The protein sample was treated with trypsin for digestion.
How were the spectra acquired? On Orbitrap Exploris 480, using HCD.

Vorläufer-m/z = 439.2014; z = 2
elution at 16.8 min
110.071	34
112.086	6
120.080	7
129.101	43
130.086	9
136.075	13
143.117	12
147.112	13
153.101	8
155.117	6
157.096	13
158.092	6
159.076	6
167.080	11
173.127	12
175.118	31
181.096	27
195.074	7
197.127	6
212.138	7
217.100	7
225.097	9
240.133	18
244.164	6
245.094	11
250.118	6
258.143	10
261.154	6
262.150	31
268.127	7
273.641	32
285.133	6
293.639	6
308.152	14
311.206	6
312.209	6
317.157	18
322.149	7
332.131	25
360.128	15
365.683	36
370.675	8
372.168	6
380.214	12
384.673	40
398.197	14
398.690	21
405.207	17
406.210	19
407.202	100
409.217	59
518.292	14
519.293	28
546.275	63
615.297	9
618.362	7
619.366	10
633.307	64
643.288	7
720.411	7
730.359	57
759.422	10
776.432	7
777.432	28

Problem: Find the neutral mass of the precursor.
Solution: 876.388 Da, found by subtracting 1.00728 from the m/z and multiplying the difference by 2.

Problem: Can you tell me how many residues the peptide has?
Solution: Its length is 7 residues.

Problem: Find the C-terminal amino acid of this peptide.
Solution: R, that is, arginine.

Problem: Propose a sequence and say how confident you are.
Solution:
- M(ox)PSHFSR	99%

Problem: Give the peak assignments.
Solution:
175.118 y1 +R
262.150 y2 +S
409.217 y3 +F
546.275 y4 +H
273.641 y4(2+)
633.307 y5 +S
317.157 y5(2+)
730.359 y6 +P
365.683 y6(2+)
245.094 b2 +M(ox)P
158.092 y1-NH3
615.297 y5-H2O
308.152 y5-H2O(2+)
181.096 b2-CH4SO
268.127 b3-CH4SO
217.100 a2
407.202 prec-CH4SO(2+)
225.097 int SH
285.133 int HF
322.149 int PSH
110.071 imm(H)
112.086 imm(R-NH3)
120.080 imm(F)

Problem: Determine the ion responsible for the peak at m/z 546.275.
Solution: The signal at m/z 546.275 corresponds to y4, namely the last 4 residues (HFSR), charge 1+.

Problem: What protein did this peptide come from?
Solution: Small ribosomal subunit protein eS19 (RPS19, P39019), residues 88 to 94.